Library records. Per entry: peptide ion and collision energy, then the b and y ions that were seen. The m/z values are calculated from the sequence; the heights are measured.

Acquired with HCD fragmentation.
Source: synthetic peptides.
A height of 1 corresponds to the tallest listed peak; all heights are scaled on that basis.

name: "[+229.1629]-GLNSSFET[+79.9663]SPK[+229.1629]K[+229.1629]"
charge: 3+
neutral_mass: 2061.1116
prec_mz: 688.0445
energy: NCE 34
ions:
  287.192: 0.04  # b1
  376.276: 0.10  # y1
  400.276: 0.04  # b2
  415.797: 0.17  # y3²⁺
  459.313: 0.29  # y4²⁺
  514.319: 0.04  # b3
  601.351: 0.04  # b4
  688.383: 1.00  # b5
  830.586: 0.03  # y3
  835.451: 0.04  # b6
  964.494: 0.04  # b7

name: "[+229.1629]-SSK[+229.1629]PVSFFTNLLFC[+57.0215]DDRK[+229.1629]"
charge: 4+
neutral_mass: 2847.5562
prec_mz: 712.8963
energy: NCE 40
ions:
  266.692: 0.73  # y2²⁺
  317.202: 0.14  # b1
  324.206: 0.87  # y3²⁺
  376.276: 0.50  # y1
  381.250: 0.47  # b3²⁺
  404.234: 0.12  # b2
  429.776: 0.09  # b4²⁺
  461.734: 0.06  # y5²⁺
  479.310: 0.39  # b5²⁺
  522.826: 0.52  # b6²⁺
  532.377: 0.19  # y2
  535.269: 0.11  # y6²⁺
  591.811: 0.09  # y7²⁺
  596.361: 0.54  # b7²⁺
  647.404: 0.17  # y3
  648.353: 0.09  # y8²⁺
  669.895: 0.41  # b8²⁺
  705.374: 0.13  # y9²⁺
  720.419: 0.40  # b9²⁺
  755.898: 0.24  # y10²⁺
  761.492: 0.14  # b3
  762.431: 0.06  # y4
  777.440: 1.00  # b10²⁺
  829.432: 0.17  # y11²⁺
  833.982: 0.36  # b11²⁺
  844.794: 0.05  # y17³⁺
  902.966: 0.09  # y12²⁺
  922.461: 0.12  # y5
  946.482: 0.21  # y13²⁺
  957.613: 0.03  # b5
  996.017: 0.06  # y14²⁺
  1044.543: 0.26  # y15²⁺
  1069.530: 0.26  # y6
  1101.587: 0.03  # b15²⁺
  1182.614: 0.19  # y7
  1191.714: 0.05  # b7
  1266.688: 0.05  # y17²⁺
  1295.698: 0.08  # y8
  1409.741: 0.07  # y9
  1510.789: 0.06  # y10
  1657.857: 0.05  # y11

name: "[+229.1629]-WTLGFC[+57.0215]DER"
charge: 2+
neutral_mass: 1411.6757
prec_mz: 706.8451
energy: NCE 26
ions:
  175.119: 0.15  # y1
  304.162: 1.00  # y2
  416.250: 0.12  # b1
  517.297: 0.08  # b2
  579.219: 0.01  # y4
  630.381: 0.09  # b3
  687.403: 0.06  # b4
  726.288: 0.01  # y5
  783.309: 0.07  # y6
  834.471: 0.08  # b5
  896.393: 0.05  # y7
  994.502: 0.03  # b6
  997.441: 0.16  # y8
  1109.529: 0.82  # b7
  1238.571: 0.11  # b8

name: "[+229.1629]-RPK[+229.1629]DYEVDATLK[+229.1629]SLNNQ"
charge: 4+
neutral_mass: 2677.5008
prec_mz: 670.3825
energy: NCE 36
ions:
  147.076: 0.31  # y1
  193.639: 0.02  # b1²⁺
  261.119: 0.17  # y2
  319.208: 0.31  # b4³⁺
  373.562: 0.01  # b5³⁺
  375.162: 0.06  # y3
  386.271: 0.11  # b1
  416.576: 0.10  # b6³⁺
  420.795: 0.02  # b3²⁺
  449.599: 0.04  # b7³⁺
  478.308: 0.67  # b4²⁺
  487.942: 0.62  # b8³⁺
  511.621: 0.20  # b9³⁺
  545.303: 0.17  # b10³⁺
  559.840: 0.02  # b5²⁺
  582.998: 0.04  # b11³⁺
  624.361: 0.17  # b6²⁺
  666.870: 0.01  # y10²⁺
  673.895: 0.08  # b7²⁺
  702.084: 0.76  # b12³⁺
  731.094: 0.53  # b13³⁺
  731.409: 1.00  # b8²⁺
  766.927: 0.17  # b9²⁺
  768.789: 0.17  # b14³⁺
  806.804: 0.27  # b15³⁺
  817.451: 0.16  # b10²⁺
  844.818: 0.08  # b16³⁺
  873.993: 0.05  # b11²⁺
  932.536: 0.04  # y6
  955.609: 0.01  # b4

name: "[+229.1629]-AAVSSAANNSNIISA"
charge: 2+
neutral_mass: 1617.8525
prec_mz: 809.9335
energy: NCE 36
ions:
  177.087: 0.17  # y2
  290.171: 0.05  # y3
  301.207: 0.10  # b1
  372.244: 0.24  # b2
  471.313: 0.50  # b3
  558.345: 0.30  # b4
  645.377: 0.50  # b5
  716.414: 0.87  # b6
  787.451: 1.00  # b7
  901.494: 0.45  # b8
  1015.537: 0.14  # b9
  1102.569: 0.07  # b10
  1216.612: 0.20  # b11

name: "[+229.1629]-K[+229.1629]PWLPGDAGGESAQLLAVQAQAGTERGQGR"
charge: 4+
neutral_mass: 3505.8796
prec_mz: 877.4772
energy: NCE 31
ions:
  175.119: 0.03  # y1
  287.164: 0.07  # y5²⁺
  294.218: 0.10  # b1²⁺
  435.784: 0.24  # b3²⁺
  492.326: 1.00  # b4²⁺
  540.852: 0.03  # b5²⁺
  569.363: 0.07  # b6²⁺
  587.428: 0.17  # b1
  626.876: 0.48  # b7²⁺
  662.395: 0.14  # b8²⁺
  679.350: 0.03  # y13²⁺
  690.906: 0.07  # b9²⁺
  714.869: 0.07  # y14²⁺
  719.416: 0.03  # b10²⁺
  771.411: 0.14  # y15²⁺
  783.938: 0.10  # b11²⁺
  827.454: 0.07  # b12²⁺
  827.953: 0.14  # y16²⁺
  842.088: 0.41  # y26³⁺
  860.433: 0.03  # y8
  862.972: 0.07  # b13²⁺
  870.560: 0.07  # b3
  891.982: 0.10  # y17²⁺
  927.002: 0.14  # b14²⁺
  927.501: 0.17  # y18²⁺
  971.017: 0.17  # y19²⁺
  983.644: 0.24  # b4
  1035.538: 0.03  # y20²⁺
  1064.049: 0.07  # y21²⁺
  1092.559: 0.21  # y22²⁺
  1128.078: 0.41  # y23²⁺
  1185.591: 0.07  # y24²⁺
  1214.102: 0.10  # y25²⁺
  1262.629: 0.86  # y26²⁺

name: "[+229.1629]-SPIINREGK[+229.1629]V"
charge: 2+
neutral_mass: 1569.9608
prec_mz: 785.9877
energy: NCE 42
ions:
  317.202: 1.00  # b1
  475.344: 0.07  # y2
  527.339: 0.33  # b3
  532.366: 0.32  # y3
  627.890: 0.42  # y9²⁺
  640.423: 0.20  # b4
  661.408: 0.22  # y4
  727.448: 0.11  # b9²⁺
  754.466: 0.09  # b5
  910.567: 0.10  # b6
  931.552: 0.13  # y6
  1044.636: 0.08  # y7
  1157.720: 0.07  # y8
  1254.773: 0.57  # y9

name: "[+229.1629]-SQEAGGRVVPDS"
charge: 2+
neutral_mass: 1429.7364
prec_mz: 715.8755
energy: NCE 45
ions:
  221.077: 0.08  # y2
  317.202: 0.46  # b1
  318.130: 0.66  # y3
  417.198: 0.08  # y4
  445.261: 0.37  # b2
  458.246: 1.00  # b7²⁺
  507.780: 0.16  # b8²⁺
  557.314: 0.10  # b9²⁺
  574.303: 0.70  # b3
  605.841: 0.03  # b10²⁺
  645.341: 0.53  # b4
  663.354: 0.18  # b11²⁺
  672.367: 0.26  # y6
  702.362: 0.27  # b5
  759.383: 0.30  # b6
  786.410: 0.06  # y8
  857.448: 0.24  # y9
  915.485: 0.05  # b7
  1114.549: 0.06  # y11